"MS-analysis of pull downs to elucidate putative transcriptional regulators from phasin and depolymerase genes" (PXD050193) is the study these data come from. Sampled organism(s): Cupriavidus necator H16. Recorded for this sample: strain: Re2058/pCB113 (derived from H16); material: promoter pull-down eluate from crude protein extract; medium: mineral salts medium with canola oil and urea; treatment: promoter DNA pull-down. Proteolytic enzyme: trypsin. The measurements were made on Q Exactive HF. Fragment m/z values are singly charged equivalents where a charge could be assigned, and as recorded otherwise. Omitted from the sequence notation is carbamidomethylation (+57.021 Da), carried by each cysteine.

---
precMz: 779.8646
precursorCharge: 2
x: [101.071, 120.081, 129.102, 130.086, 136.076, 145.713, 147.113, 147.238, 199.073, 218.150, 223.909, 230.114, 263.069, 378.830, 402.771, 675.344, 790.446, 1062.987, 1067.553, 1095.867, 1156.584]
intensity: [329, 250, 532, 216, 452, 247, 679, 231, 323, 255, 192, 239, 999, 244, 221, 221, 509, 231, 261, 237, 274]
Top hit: M(+15.99)DTQYNPTNIFAK
Assignment confidence: strong
Mods: oxidation on M1
Precursor mass error: +0.8 ppm
Backbone bonds with an ion: 5 of 12
Species: Cupriavidus necator
Neutral mass: 1557.715 Da
Residues whose order the peaks leave open: M1-D2, T3-Q4, Y5-N6, P7-F11
Ions assigned: 101.071 immonium Q, 120.081 immonium F, 129.102 y(1)-H2O, 130.086 y(1)-NH3, 136.076 immonium Y, 147.113 y(1), 199.073 b(2)-CH4SO, 218.150 y(2), 230.114 int TQ, 263.069 b(2), 790.446 y(7), 1067.553 y(9)